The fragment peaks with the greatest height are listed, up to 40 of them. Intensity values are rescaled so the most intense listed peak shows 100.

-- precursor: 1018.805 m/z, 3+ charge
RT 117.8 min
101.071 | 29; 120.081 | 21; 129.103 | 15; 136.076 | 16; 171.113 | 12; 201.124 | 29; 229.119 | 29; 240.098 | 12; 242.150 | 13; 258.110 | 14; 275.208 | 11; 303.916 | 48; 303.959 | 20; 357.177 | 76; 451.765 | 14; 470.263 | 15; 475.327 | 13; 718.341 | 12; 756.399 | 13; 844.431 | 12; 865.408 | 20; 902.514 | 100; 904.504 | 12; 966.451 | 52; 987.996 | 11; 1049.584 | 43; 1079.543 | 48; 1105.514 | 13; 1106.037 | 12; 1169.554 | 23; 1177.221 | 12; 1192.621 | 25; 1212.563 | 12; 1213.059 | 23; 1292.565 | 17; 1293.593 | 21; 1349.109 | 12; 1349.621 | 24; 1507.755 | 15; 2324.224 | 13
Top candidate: VEQLC(cam)SGAAYC(cam)Q(deam)FMDMLFPGC(cam)ISLKK (prob. 60%)
Neutral mass: 3053.393 Da
What each peak is: 101.07 imm(Q) | 120.08 imm(F) | 129.10 y1-H2O | 136.08 imm(Y) | 201.12 a2 | 229.12 b2 | 240.10 int(EQ-H2O) | 242.15 int(QL) | 258.11 int(EQ) | 275.21 y2 | 357.18 b3 | 451.77 y8++ | 470.26 b4 | 475.33 y4 | 902.51 y8 | 1049.58 y9 | 1105.51 y18++ | 1169.55 y20++ | 1213.06 y21++ | 1349.62 y23++

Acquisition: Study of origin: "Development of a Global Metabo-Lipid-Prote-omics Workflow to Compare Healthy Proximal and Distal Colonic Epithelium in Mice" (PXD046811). Organism(s): Mus musculus. Experimental condition: genotype: wild type; health: healthy. Digested with trypsin. Fragment spectra were generated by HCD and measured on Q Exactive HF-X.